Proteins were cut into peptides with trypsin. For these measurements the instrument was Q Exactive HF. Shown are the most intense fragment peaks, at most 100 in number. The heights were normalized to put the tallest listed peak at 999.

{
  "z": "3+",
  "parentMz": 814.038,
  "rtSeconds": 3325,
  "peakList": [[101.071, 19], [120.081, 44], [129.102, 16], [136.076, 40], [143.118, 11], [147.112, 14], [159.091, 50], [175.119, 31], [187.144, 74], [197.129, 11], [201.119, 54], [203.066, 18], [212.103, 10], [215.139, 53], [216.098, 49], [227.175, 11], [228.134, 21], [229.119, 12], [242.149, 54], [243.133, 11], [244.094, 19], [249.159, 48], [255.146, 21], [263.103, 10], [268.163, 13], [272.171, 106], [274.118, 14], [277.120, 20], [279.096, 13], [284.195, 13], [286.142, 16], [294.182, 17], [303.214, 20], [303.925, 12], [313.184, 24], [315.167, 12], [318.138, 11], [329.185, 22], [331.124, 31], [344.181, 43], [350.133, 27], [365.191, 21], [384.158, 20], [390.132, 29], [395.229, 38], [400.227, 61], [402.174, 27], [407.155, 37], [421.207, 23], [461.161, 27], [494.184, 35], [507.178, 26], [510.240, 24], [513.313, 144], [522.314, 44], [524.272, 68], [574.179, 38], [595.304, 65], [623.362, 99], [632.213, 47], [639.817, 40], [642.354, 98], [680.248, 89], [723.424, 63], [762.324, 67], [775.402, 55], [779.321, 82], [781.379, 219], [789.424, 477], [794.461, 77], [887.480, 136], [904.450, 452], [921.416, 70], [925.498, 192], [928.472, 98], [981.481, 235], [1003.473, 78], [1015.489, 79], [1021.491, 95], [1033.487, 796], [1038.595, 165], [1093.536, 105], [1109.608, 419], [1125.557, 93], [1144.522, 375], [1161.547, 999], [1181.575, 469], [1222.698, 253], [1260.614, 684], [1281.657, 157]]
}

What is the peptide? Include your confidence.
SDQYDAVWSQVQEDFELQPR
Certainty: very high
Other candidates: nothing close

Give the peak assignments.
175.119 y1
272.171 y2
400.227 y3
513.313 y4
642.354 y5
789.424 y6
904.450 y7
1033.487 y8
1161.547 y9
1260.614 y10
203.066 b2
331.124 b3
494.184 b4
680.248 b6
779.321 b7
255.146 y2-NH3
1015.489 y8-H2O
1144.522 y9-NH3
215.139 int EL-CO
216.098 int SQ
228.134 int QV
242.149 int LQ
243.133 int EL
244.094 int DQ
263.103 int DF
274.118 int WS
277.120 int FE
279.096 int YD
315.167 int SQV
350.133 int YDA
402.174 int WSQ
407.155 int DQY
101.071 immonium Q
120.081 immonium F
136.076 immonium Y
159.091 immonium W

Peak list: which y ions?
y1, y2, y3, y4, y5, y6, y7, y8, y9 and y10.